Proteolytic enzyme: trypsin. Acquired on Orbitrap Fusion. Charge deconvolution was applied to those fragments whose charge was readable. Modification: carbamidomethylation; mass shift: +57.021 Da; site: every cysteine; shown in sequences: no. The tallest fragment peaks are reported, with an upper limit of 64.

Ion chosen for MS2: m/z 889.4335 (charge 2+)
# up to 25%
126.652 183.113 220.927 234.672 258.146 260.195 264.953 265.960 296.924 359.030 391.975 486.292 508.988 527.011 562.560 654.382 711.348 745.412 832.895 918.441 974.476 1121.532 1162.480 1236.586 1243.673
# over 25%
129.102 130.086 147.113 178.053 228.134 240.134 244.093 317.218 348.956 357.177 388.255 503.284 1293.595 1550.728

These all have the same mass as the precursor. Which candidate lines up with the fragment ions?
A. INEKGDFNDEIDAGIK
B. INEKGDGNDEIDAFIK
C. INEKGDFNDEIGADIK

A

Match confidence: 99%
What each peak is: 147.113 (y1), 260.195 (y2), 317.218 (y3), 388.255 (y4), 503.284 (y5), 745.412 (y7), 974.476 (y9), 1121.532 (y10), 1236.586 (y11), 1293.595 (y12), 711.348 (y13 2+), 1550.728 (y14), 832.895 (y15 2+), 228.134 (b2), 357.177 (b3), 918.441 (b8), 1162.480 (b10), 129.102 (y1-H2O), 130.086 (y1-NH3), 240.134 (internal EK-H2O), 244.093 (internal NE), 258.146 (internal EK)